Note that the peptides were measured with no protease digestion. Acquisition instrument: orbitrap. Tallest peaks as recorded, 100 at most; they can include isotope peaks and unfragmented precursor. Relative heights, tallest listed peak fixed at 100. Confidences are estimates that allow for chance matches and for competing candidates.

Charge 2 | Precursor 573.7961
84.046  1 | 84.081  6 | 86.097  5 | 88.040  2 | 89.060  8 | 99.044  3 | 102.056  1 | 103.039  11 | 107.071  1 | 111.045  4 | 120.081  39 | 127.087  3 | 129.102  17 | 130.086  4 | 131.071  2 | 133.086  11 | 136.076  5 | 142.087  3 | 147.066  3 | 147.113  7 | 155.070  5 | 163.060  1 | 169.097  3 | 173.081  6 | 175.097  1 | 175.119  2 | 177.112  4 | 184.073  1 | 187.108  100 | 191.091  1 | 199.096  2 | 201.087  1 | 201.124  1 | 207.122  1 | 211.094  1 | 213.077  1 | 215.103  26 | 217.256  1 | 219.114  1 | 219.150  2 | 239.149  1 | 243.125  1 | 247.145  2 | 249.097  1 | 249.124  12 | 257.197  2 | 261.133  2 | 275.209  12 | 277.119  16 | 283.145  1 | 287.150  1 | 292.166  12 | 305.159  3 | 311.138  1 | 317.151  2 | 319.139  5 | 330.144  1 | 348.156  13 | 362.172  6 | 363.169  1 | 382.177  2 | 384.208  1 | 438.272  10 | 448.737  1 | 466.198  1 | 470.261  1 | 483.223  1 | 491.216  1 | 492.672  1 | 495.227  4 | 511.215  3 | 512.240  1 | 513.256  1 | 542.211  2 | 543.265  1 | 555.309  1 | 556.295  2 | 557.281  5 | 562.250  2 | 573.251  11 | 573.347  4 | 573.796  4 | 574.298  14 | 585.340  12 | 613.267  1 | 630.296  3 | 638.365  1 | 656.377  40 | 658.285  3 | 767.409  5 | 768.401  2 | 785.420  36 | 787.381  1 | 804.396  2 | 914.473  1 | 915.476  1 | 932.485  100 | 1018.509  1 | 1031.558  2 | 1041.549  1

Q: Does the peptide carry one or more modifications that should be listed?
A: No reportable modification.

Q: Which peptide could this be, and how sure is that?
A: DVFEAFYKK
P(correct): 0.99

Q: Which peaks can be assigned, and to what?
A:
187.108	a2+
932.485	y7+
656.377	y5+
120.081	imm(F)
785.420	y6+
215.103	b2+
129.102	y1-H2O+
277.119	int(FE)
348.156	int(FEA)
292.166	int(YK)
585.340	y4+
249.124	int(FE-CO)
275.209	y2+
438.272	y3+
147.113	y1+
84.081	imm(K-NH3)
362.172	b3+
767.409	y6-H2O+
136.076	imm(Y)
573.796	precursor++
495.227	int(FEAF)
130.086	y1-NH3+
768.401	y6-NH3+
257.197	y2-H2O+
88.040	a1+
1031.558	y8+
219.150	int(VF-CO)
382.177	int(AFY)
562.250	b5+
247.145	int(VF)
491.216	b4+
219.114	int(AF)
201.087	int(EA)
102.056	imm(E)
283.145	int(FY-CO)
914.473	y7-H2O+
84.046	imm(E-H2O)
384.208	y6-H2O++
330.144	int(FEA-H2O)
311.138	int(FY)
915.476	y7-H2O+ isotope

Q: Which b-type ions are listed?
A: b2, b3, b4 and b5.